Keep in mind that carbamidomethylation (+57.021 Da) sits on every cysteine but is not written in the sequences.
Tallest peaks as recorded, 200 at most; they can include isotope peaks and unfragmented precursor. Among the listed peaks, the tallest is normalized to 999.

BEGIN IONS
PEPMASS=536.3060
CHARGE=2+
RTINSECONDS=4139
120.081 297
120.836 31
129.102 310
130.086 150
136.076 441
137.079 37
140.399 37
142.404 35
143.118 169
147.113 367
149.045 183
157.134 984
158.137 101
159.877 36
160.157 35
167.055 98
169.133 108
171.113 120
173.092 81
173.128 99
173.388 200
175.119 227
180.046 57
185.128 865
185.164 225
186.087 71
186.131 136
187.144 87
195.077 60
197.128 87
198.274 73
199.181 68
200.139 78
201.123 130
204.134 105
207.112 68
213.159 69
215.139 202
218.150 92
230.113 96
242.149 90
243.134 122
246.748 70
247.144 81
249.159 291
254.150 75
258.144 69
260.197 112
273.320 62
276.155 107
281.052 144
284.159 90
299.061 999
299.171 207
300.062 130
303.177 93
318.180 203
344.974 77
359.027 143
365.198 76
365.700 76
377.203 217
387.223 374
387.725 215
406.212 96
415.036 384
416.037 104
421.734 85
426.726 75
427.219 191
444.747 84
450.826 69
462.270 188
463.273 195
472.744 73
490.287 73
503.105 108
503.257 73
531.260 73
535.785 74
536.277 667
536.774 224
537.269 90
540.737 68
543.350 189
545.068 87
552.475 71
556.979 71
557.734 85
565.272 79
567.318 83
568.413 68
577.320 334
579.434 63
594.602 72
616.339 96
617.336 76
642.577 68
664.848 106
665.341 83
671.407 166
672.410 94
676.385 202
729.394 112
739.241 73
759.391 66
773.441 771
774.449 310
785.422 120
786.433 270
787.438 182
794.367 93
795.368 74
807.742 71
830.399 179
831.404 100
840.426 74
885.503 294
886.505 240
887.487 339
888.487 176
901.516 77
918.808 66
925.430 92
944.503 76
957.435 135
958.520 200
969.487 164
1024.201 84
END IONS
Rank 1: no confident match
Neutral mass: 1070.597 Da

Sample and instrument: Label-free metaproteomics of stool microbes from healthy volunteers and ulcerative colitis patients, run in parallel with 16S rRNA sequencing, to find proteins differing between the groups. A subset of samples was also enriched with a biotinylated fluorophosphonate probe to profile active serine hydrolases. The sample: organism: human gut microbiota; material: fecal microbes (stool). The digesting enzyme was trypsin. Instrument = Orbitrap Fusion; fragmentation = HCD.